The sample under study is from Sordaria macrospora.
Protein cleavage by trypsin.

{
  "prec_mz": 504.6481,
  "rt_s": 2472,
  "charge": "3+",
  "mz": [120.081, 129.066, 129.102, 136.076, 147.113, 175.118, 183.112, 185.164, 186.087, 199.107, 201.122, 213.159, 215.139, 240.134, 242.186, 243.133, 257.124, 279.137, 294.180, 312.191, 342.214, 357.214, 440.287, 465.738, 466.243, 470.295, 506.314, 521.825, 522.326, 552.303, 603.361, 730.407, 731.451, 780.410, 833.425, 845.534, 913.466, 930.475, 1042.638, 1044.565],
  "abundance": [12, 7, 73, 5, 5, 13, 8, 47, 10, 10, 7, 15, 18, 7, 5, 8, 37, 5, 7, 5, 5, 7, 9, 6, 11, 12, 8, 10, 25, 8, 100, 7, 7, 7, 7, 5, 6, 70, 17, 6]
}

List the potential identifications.
LEKVPTLKPAFIR
Certainty: 0.99
Alternative assignments: none close

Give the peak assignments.
y5+	603.361
a2+	215.139
y9+	1042.638
y1+	175.118
b4+	470.295
imm F	120.081
y9++	521.825
int. PTLK	440.287
y4+	506.314
b2+	243.133
y6+	731.451
int. EKV	357.214
int. PTL-H2O	294.180
int. PTL	312.191

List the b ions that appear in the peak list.
b2 and b4.

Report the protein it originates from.
acetyl-CoA C-acetyltransferase (SMACR_04779, A0A8S9A127), residues 258 to 270.